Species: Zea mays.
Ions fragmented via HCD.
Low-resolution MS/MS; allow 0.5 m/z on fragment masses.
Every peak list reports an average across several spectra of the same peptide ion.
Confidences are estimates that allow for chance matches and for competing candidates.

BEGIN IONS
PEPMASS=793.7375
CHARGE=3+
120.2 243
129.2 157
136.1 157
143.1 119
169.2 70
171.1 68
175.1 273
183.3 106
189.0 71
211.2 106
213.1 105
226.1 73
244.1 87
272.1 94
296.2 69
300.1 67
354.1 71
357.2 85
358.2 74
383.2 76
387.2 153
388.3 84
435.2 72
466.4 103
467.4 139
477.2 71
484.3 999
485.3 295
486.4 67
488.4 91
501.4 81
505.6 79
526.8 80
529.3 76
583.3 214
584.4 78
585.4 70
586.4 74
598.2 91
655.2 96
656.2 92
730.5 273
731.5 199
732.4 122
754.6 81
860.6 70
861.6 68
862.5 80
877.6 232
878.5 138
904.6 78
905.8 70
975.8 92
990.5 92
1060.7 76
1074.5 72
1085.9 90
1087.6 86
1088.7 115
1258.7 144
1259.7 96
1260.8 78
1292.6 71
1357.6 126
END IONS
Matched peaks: {"120.2": "F immonium", "171.1": "b2-18", "175.1": "y1", "189.0": "b2", "272.1": "y2-18", "387.2": "y3", "484.3": "y4", "485.3": "y4 isotope", "583.3": "y5", "584.4": "y5 isotope", "730.5": "y6", "877.6": "y7", "878.5": "y7 isotope", "990.5": "y8", "1087.6": "y9", "1258.7": "y12", "1259.7": "y12 isotope", "1292.6": "b15"}
Match: STSGDSVGVAIFGGGPLFFVPPDR
Match confidence: 0.90
Close rivals: none found
Elemental formula: C109H163N27O33